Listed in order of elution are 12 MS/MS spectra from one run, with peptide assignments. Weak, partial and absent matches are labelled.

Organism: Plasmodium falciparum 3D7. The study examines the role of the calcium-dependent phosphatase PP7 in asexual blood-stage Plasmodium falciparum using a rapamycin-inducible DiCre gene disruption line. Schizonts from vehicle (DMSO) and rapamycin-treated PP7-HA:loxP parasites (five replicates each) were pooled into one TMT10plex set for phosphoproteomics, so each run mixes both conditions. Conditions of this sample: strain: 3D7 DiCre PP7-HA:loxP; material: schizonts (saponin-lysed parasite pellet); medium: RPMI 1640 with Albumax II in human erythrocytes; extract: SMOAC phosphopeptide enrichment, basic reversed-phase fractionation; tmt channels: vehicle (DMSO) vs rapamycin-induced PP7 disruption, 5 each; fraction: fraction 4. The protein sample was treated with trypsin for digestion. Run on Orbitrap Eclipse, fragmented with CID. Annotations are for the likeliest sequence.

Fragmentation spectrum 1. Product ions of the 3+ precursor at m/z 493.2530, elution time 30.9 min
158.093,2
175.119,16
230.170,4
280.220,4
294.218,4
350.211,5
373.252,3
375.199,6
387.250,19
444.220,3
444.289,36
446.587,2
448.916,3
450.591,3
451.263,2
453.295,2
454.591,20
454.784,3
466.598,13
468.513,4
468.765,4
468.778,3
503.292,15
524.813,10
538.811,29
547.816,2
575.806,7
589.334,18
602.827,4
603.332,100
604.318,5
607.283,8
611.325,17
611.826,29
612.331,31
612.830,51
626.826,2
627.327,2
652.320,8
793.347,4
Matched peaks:
* 158.09 = y1-NH3
* 175.12 = y1
* 230.17 = tag ion
* 294.22 = b1^2
* 375.20 = y3
* 387.25 = b3^2
* 444.22 = y4-H3PO4
* 468.78 = b4^2
* 503.29 = b5-H3PO4^2
* 538.81 = b6-H3PO4^2
* 603.33 = b7-H3PO4^2
* 607.28 = y5-H3PO4
* 652.32 = b7^2
* 793.35 = y7-H3PO4
Ranked matches:
1. [TMT6plex]-K[TMT6plex]GEYS[Phospho]AER	near certain, 99%
Chemical formula: C55[13C]8H103N14[15N]2O22P
Calculated monoisotopic mass: 1476.7380 Da
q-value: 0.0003
Organism: Plasmodium falciparum

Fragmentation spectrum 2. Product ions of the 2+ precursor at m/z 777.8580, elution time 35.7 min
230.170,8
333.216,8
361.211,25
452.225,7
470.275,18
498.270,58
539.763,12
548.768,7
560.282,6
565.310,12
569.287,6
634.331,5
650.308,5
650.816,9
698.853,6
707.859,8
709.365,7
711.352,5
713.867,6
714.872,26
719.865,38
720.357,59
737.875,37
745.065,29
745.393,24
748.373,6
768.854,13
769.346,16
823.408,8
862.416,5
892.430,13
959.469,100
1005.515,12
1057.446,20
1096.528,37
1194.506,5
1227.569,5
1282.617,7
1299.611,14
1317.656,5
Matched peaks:
* 230.17 = tag ion
* 333.22 = a1
* 361.21 = b1
* 452.23 = y3
* 470.28 = a2
* 498.27 = b2
* 548.77 = y9-H3PO4^2
* 560.28 = b8-H3PO4^2
* 565.31 = y4
* 634.33 = y5-H3PO4
* 709.37 = b4
* 748.37 = y6-H3PO4
* 768.85 = precursor-H2O^2
* 769.35 = precursor-NH3^2
* 823.41 = b5
* 862.42 = y7-H3PO4
* 892.43 = b6-H3PO4
* 959.47 = y8-H3PO4
* 1005.52 = b7-H3PO4
* 1057.45 = y8
* 1096.53 = y9-H3PO4
* 1194.51 = y9
* 1282.62 = b9-H3PO4
Ranked matches:
1. [TMT6plex]-MHPNNS[Phospho]INYR	near certain, 99%
Chemical formula: C60[13C]4H101N19[15N]O21PS
Calculated monoisotopic mass: 1553.7013 Da
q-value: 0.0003
Organism: Plasmodium falciparum

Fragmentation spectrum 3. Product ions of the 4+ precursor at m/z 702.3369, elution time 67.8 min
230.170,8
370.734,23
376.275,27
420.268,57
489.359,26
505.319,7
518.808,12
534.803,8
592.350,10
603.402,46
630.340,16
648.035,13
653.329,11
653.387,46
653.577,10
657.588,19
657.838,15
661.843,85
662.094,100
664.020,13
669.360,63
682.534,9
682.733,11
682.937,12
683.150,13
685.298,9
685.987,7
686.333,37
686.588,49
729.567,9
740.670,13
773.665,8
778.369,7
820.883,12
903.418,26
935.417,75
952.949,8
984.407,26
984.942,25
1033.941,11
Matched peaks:
* 230.17 = tag ion
* 370.73 = y4^2
* 376.28 = y1
* 420.27 = y5^2
* 489.36 = y2
* 534.80 = y7^2
* 603.40 = y3
* 686.33 = precursor-CH4SO^4
* 686.59 = precursor-CH4SO^4 isotope
* 820.88 = b11-H3PO4^2
* 935.42 = b13-H3PO4^2
* 984.41 = b13^2
* 984.94 = b14-H3PO4^2
* 1033.94 = b14^2
Ranked matches:
1. [TMT6plex]-ENM[Oxidation]RVFNEYET[Phospho]NDVHNIK[TMT6plex]	very likely, 90%
Chemical formula: C112[13C]8H187N30[15N]2O41PS
Calculated monoisotopic mass: 2805.3199 Da
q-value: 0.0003

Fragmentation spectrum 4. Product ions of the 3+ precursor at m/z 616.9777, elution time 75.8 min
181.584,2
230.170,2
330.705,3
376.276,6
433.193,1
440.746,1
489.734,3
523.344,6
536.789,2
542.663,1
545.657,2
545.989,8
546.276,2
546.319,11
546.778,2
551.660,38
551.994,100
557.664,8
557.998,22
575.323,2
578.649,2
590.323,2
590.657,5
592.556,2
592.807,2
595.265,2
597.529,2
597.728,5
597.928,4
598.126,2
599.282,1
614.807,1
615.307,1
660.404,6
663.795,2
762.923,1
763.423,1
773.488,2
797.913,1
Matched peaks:
* 230.17 = tag ion
* 330.71 = y3^2
* 376.28 = y1
* 433.19 = b5-H3PO4^2
* 489.73 = b6-H3PO4^2
* 523.34 = y2
* 546.28 = b7-H3PO4^2
* 546.78 = b7-H3PO4^2 isotope
* 595.27 = b7^2
* 614.81 = b8-H3PO4^2
* 615.31 = b8-H3PO4^2 isotope
* 660.40 = y3
* 663.80 = b8^2
* 773.49 = y4
Ranked matches:
1. [TMT6plex]-ERS[Phospho]NS[Phospho]LLHFK[TMT6plex]	very likely, 90%
Chemical formula: C70[13C]8H129N19[15N]2O26P2
Calculated monoisotopic mass: 1847.9102 Da
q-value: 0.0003
Organism: Plasmodium falciparum

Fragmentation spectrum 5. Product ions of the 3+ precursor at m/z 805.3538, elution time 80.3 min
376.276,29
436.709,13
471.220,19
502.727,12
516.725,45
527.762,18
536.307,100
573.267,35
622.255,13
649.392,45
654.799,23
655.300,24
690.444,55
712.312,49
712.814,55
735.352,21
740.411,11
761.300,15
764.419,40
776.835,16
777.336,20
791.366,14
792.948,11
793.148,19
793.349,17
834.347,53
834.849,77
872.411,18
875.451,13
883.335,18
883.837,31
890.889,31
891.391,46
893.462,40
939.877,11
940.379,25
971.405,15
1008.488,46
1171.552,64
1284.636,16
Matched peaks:
* 376.28 = y1
* 436.71 = b6-H3PO4^2
* 516.73 = b7-H3PO4^2
* 536.31 = y2
* 573.27 = b8-H3PO4^2
* 622.26 = b8^2
* 649.39 = y3
* 654.80 = b9-H3PO4^2
* 655.30 = b9-H3PO4^2 isotope
* 712.31 = b10-H3PO4^2
* 712.81 = b10-H3PO4^2 isotope
* 735.35 = b5-H3PO4
* 761.30 = b10^2
* 764.42 = y4
* 776.84 = b11-H3PO4^2
* 777.34 = b11-H3PO4^2 isotope
* 791.37 = y10^2
* 834.35 = b12-H3PO4^2
* 834.85 = b12-H3PO4^2 isotope
* 872.41 = b6-H3PO4
* 875.45 = y5-H2O
* 883.34 = b12^2
* 883.84 = b12^2 isotope
* 890.89 = b13-H3PO4^2
* 891.39 = b13-H3PO4^2 isotope
* 893.46 = y5
* 939.88 = b13^2
* 1008.49 = y6
* 1171.55 = y7
* 1284.64 = y8
Ranked matches:
1. [TMT6plex]-S[Phospho]SFSDHC[Carbamidomethyl]IYDEDIC[Carbamidomethyl]K[TMT6plex]	likely, 65%
2. [TMT6plex]-SSFS[Phospho]DHC[Carbamidomethyl]IYDEDIC[Carbamidomethyl]K[TMT6plex]	long shot, 25%
3. [TMT6plex]-SS[Phospho]FSDHC[Carbamidomethyl]IYDEDIC[Carbamidomethyl]K[TMT6plex]	long shot, 10%
The doubt is over which residue is modified.
Organism: Plasmodium falciparum

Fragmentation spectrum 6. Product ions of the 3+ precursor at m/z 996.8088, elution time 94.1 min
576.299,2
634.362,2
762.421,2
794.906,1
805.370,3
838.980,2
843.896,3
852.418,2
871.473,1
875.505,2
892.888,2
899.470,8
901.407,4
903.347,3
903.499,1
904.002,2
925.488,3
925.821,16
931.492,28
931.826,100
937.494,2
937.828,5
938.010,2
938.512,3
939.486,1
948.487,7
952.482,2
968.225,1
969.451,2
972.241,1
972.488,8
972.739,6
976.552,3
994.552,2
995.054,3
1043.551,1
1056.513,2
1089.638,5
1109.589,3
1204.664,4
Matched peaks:
* 576.30 = b3-H3PO4
* 634.36 = y3
* 762.42 = y4
* 805.37 = b5-H3PO4
* 838.98 = y10^2
* 843.90 = b10-H3PO4^2
* 875.51 = y5
* 892.89 = b10^2
* 901.41 = b11-H3PO4^2
* 903.35 = b5
* 903.50 = y11^2
* 904.00 = y11^2 isotope
* 938.01 = y12-H3PO4^2
* 938.51 = y12-H3PO4^2 isotope
* 976.55 = y6
* 994.55 = y13-H3PO4^2
* 995.05 = y13-H3PO4^2 isotope
* 1043.55 = y13^2
* 1089.64 = y7
* 1204.66 = y8
Ranked matches:
1. [TMT6plex]-NYS[Phospho]NDIS[Phospho]EK[TMT6plex]DDLTIQEEK[TMT6plex]	near certain, 99%
Chemical formula: C113[13C]12H203N26[15N]3O50P2
Calculated monoisotopic mass: 2987.4022 Da
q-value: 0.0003
Organism: Plasmodium falciparum

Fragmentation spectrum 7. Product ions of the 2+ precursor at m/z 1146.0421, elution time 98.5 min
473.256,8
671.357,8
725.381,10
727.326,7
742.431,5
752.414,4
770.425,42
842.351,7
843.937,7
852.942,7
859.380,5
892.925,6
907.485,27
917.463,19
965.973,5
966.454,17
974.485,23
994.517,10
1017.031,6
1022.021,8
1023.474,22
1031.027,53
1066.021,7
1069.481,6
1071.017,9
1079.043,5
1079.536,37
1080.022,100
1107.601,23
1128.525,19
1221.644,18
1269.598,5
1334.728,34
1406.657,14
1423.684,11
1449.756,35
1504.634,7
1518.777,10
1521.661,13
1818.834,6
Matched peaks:
* 473.26 = b2
* 671.36 = b4
* 725.38 = b11^2
* 742.43 = a5
* 752.41 = b5-H2O
* 770.43 = b5
* 852.94 = b14-H3PO4^2
* 859.38 = y8-H3PO4
* 892.93 = b14-H2O^2
* 907.49 = b6
* 917.46 = b15-H3PO4^2
* 966.45 = b15^2
* 974.49 = b16-H3PO4^2
* 994.52 = b7
* 1023.47 = b16^2
* 1031.03 = b17-H3PO4^2
* 1071.02 = b17-H2O^2
* 1080.02 = b17^2
* 1107.60 = b8
* 1221.64 = b9
* 1334.73 = b10
* 1423.68 = y13-H3PO4
* 1449.76 = b11
* 1504.63 = y13-NH3
* 1518.78 = b12-H2O
* 1521.66 = y13
* 1818.83 = y16
Ranked matches:
1. [TMT6plex]-ENPTVHSLNIDSS[Phospho]VENLN	toss-up, 50%
2. [TMT6plex]-ENPTVHSLNIDS[Phospho]SVENLN	toss-up, 50%
The doubt is over which residue is modified.
Organism: Plasmodium falciparum

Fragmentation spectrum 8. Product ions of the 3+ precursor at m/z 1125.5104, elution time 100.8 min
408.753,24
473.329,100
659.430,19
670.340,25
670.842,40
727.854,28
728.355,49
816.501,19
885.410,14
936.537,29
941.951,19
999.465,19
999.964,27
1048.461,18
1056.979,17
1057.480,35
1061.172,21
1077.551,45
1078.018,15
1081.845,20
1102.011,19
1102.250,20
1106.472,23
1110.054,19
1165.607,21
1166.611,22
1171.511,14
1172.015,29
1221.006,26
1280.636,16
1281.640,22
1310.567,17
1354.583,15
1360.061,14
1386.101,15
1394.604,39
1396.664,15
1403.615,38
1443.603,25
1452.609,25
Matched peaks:
* 408.75 = b3^2
* 473.33 = y2
* 659.43 = y4
* 670.34 = b7^2
* 670.84 = b7^2 isotope
* 727.85 = b8^2
* 728.36 = b8^2 isotope
* 816.50 = b3
* 936.54 = y6
* 1165.61 = y8
* 1166.61 = y8 isotope
* 1280.64 = y9
* 1281.64 = y9 isotope
Ranked matches:
1. [TMT6plex]-K[TMT6plex]NDNYMDDNMS[Phospho]IDDNDNYSVPK[TMT6plex]	very likely, 90%
Chemical formula: C130[13C]12H220N32[15N]3O53PS2
Calculated monoisotopic mass: 3373.5088 Da
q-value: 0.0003
Organism: Plasmodium falciparum

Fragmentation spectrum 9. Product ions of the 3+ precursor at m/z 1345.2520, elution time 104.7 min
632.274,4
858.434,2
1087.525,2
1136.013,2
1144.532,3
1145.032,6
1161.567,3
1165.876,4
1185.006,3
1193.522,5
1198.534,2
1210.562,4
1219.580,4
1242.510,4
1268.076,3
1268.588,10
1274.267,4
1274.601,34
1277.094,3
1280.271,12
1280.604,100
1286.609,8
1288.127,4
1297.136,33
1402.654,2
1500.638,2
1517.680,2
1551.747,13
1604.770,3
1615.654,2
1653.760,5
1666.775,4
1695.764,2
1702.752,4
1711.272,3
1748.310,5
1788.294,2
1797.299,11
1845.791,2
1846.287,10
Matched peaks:
* 858.43 = y7
* 1144.53 = y17-H2O^2
* 1145.03 = y17-NH3^2
* 1161.57 = y18-H3PO4^2
* 1210.56 = y18^2
* 1268.08 = y19^2
* 1551.75 = y13
* 1666.78 = y14
* 1845.79 = y27^2
Ranked matches:
1. [TMT6plex]-NGDDNK[TMT6plex]S[Phospho]DDDNK[TMT6plex]S[Phospho]DDGNFFVENITPEER	toss-up, 60%
2. something else	toss-up, 40%

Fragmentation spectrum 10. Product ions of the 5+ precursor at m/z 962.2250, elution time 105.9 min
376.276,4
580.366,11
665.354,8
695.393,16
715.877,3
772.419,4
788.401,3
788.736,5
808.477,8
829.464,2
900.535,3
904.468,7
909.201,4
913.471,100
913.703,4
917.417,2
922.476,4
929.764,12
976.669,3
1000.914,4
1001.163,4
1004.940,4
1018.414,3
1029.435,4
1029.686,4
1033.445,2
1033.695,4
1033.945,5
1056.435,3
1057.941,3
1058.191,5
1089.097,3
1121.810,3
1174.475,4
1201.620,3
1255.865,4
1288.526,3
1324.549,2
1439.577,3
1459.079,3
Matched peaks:
* 376.28 = y1
* 580.37 = y3
* 665.35 = y10^2
* 695.39 = y4
* 715.88 = y11^2
* 772.42 = y12^2
* 788.40 = y18^3
* 788.74 = y18^3 isotope
* 808.48 = y5
* 917.42 = b6
* 1324.55 = b9
* 1439.58 = b10
Ranked matches:
1. [TMT6plex]-TDNENNYEDDNVMHNQS[Phospho]DYQYDHLLTPGTEHLDGFK[TMT6plex]	likely, 75%
2. [TMT6plex]-TDNENNYEDDNVMHNQSDYQYDHLLT[Phospho]PGTEHLDGFK[TMT6plex]	long shot, 5%
3. something else	long shot, 20%
The doubt is over which residue is modified.

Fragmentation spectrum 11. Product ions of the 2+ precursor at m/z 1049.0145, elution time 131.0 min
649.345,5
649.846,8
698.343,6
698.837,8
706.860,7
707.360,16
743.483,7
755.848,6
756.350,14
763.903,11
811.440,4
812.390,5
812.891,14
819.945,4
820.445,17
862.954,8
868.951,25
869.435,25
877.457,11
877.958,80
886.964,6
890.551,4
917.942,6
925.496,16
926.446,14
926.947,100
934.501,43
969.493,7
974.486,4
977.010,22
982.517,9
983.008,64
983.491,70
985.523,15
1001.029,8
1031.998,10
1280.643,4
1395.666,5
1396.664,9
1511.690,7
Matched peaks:
* 649.35 = b7-H3PO4^2
* 698.34 = b7^2
* 706.86 = b8-H3PO4^2
* 743.48 = b3-H3PO4
* 755.85 = b8^2
* 812.39 = b9^2
* 819.95 = b10-H3PO4^2
* 877.46 = b11-H3PO4^2
* 890.55 = b4-H3PO4
* 917.94 = b11-NH3^2
* 926.45 = b11^2
* 974.49 = b12-NH3^2
* 1280.64 = b6
* 1395.67 = b7
Ranked matches:
1. [TMT6plex]-K[TMT6plex]SS[Phospho]FYEDDLLDIN	toss-up, 45%
2. [TMT6plex]-K[TMT6plex]S[Phospho]SFYEDDLLDIN	toss-up, 45%
The doubt is over which residue is modified.
Organism: Plasmodium falciparum

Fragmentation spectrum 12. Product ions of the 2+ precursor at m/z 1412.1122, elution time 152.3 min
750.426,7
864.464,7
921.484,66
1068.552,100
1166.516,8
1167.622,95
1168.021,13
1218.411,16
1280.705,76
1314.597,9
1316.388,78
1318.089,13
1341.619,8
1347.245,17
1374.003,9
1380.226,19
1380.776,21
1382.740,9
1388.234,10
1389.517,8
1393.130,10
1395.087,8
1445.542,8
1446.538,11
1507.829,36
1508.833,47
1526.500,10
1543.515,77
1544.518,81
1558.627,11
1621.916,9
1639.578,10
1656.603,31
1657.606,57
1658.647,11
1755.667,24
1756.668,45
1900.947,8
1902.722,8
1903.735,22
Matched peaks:
* 750.43 = y5
* 864.46 = y6
* 921.48 = y7
* 1068.55 = y8
* 1167.62 = y9
* 1218.41 = b10-H3PO4
* 1280.71 = y10
* 1316.39 = b10
* 1445.54 = b12-H3PO4
* 1446.54 = b12-H3PO4 isotope
* 1507.83 = y12
* 1508.83 = y12 isotope
* 1526.50 = b12-NH3
* 1543.52 = b12
* 1544.52 = b12 isotope
* 1558.63 = b13-H3PO4
* 1639.58 = b13-NH3
* 1656.60 = b13
* 1657.61 = b13 isotope
* 1755.67 = b14
* 1756.67 = b14 isotope
* 1902.72 = b15
Ranked matches:
1. [Acetyl]-M[Oxidation]EES[Phospho]DEDDNIQVIVFGNSSEAK[TMT6plex]	very likely, 90%
Chemical formula: C111[13C]4H181N27[15N]O50PS
Calculated monoisotopic mass: 2822.2044 Da
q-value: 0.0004
Organism: Plasmodium falciparum